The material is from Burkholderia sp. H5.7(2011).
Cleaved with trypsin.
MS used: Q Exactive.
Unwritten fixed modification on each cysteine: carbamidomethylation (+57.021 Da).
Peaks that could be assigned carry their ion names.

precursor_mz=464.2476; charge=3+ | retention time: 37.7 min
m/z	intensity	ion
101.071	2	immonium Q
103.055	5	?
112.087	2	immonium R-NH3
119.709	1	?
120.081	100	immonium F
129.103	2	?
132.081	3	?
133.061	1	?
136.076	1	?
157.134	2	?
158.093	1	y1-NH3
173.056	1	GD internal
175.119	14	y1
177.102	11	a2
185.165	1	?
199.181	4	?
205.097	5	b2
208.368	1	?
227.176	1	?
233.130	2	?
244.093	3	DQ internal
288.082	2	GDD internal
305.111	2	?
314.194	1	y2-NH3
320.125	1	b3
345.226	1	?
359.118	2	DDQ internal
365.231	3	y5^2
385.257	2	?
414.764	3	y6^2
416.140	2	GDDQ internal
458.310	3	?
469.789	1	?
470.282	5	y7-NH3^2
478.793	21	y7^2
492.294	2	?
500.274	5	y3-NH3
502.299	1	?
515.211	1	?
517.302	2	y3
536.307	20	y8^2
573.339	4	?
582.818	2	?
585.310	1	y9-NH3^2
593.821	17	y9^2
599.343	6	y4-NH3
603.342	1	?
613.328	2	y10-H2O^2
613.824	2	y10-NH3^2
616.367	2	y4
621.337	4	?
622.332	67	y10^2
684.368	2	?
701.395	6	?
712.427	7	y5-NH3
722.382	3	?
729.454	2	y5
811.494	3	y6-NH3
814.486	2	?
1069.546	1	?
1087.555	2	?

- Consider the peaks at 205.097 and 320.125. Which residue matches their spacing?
  The difference is 115.028, which corresponds to aspartate (D), residue mass 115.027.

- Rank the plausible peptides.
  FGDDQVLVWRR, 0.99

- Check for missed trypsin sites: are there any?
  Number missed: 1, directly after R10.

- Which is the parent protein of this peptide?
  2,3-bisphosphoglycerate-dependent phosphoglycerate mutase (gpmA, A0A0J5WZM1, Burkholderia cepacia), residues 105 to 115.

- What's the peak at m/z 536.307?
  Peak m/z 536.307 -> y8^2: the last 8 residues (DQVLVWRR), charge 2+.

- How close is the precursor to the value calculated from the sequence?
  Since the calculated m/z is 464.2457, the error works out to +4.0 ppm.